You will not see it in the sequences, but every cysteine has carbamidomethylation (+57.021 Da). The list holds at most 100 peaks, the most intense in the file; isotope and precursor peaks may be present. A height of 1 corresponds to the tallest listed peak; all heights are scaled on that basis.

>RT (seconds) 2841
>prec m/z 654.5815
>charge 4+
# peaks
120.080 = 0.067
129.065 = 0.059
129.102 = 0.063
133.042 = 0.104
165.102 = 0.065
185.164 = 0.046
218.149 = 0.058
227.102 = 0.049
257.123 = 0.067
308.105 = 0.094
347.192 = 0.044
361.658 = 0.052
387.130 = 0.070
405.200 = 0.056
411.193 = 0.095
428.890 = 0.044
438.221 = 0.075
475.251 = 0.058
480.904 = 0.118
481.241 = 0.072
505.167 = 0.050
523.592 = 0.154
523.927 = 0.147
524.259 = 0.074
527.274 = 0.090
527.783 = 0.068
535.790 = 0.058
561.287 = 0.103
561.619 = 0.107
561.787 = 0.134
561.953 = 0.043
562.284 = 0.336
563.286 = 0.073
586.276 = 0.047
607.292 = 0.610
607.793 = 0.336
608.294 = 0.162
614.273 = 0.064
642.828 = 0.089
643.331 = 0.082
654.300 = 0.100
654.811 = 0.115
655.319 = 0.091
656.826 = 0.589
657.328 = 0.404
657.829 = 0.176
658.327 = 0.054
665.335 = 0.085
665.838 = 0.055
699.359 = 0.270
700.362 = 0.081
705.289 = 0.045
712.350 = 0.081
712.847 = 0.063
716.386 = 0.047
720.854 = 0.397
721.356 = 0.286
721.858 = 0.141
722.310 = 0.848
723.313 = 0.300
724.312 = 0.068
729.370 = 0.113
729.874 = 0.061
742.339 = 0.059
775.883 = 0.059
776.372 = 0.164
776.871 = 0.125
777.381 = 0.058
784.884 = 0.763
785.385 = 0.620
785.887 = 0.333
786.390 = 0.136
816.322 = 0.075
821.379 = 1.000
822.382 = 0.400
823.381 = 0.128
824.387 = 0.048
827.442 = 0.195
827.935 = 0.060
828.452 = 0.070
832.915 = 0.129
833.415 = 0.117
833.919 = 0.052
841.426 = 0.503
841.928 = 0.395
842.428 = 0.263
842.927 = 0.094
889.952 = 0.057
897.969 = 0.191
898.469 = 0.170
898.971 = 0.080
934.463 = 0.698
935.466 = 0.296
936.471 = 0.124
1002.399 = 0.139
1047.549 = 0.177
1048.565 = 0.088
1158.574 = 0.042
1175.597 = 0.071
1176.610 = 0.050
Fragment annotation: y2 +AK = 218.149, y3 +E = 347.192, y4 +Q = 475.251, y5 +S = 562.284, y6 +C = 722.310, y6(2+) = 361.658, y7 +V = 821.379, y7(2+) = 411.193, y8 +L = 934.463, y9 +L = 1047.549, y10 +Q = 1175.597, b5 = 586.276, b6 +L = 699.359, b9(2+) +KPE = 527.274, b10(2+) +C = 607.292, b10(3+) = 405.200, b11(2+) +V = 656.826, b11(3+) = 438.221, b12(2+) +Q = 720.854, b12(3+) = 480.904, b13(2+) +Q = 784.884, b13(3+) = 523.592, b14(2+) +L = 841.426, b14(3+) = 561.287, b15(2+) +L = 897.969, y1-H2O = 129.102, y6-NH3 = 705.289, y10-NH3 = 1158.574, b12-NH3(2+) = 712.350, b13-H2O(2+) = 775.883, b13-NH3(2+) = 776.372, b14-NH3(2+) = 832.915, internal PE = 227.102, internal QQ = 257.123, internal PEC = 387.130, internal CSQE = 505.167, immonium C(cam) = 133.042, b12(3+) isotope = 481.241, b13(3+) isotope = 523.927, b13(3+) 2nd isotope = 524.259, b14(3+) isotope = 561.619, b14(3+) 2nd isotope = 561.953, y5 isotope = 563.286, b10(2+) isotope = 607.793, b10(2+) 2nd isotope = 608.294, b11(2+) isotope = 657.328, b11(2+) 2nd isotope = 657.829, b11(2+) 3rd isotope = 658.327, b6 isotope = 700.362, b12-NH3(2+) isotope = 712.847, b12(2+) isotope = 721.356, b12(2+) 2nd isotope = 721.858, y6 isotope = 723.313, y6 2nd isotope = 724.312, b13-NH3(2+) isotope = 776.871, b13(2+) isotope = 785.385, b13(2+) 2nd isotope = 785.887, b13(2+) 3rd isotope = 786.390, y7 isotope = 822.382, y7 2nd isotope = 823.381, y7 3rd isotope = 824.387, b14-NH3(2+) isotope = 833.415, b14-NH3(2+) 2nd isotope = 833.919, b14(2+) isotope = 841.928, b14(2+) 2nd isotope = 842.428, b14(2+) 3rd isotope = 842.927, b15(2+) isotope = 898.469, b15(2+) 2nd isotope = 898.971, y8 isotope = 935.466, y8 2nd isotope = 936.471, y10 isotope = 1176.610
Best candidate: RPACTLKPECVQQLLVCSQEAK (high, 99%)
Modified residues: only the fixed ones; Calculated monoisotopic mass: 2614.3029 Da; Backbone bonds with an ion: 14 of 21; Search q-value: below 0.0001; Protein: Cytidine deaminase (CDA, P32320); Location: 5-26; Precursor neutral mass: 2614.297 Da

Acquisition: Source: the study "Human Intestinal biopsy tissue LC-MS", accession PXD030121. The biological material was derived from Homo sapiens. Conditions of this sample: material: colon biopsy tissue; clinical group: severe ulcerative colitis; treatment: none (no infliximab history). The peptides come from proteins digested with trypsin. Data were collected with HCD fragmentation on Orbitrap Exploris 480.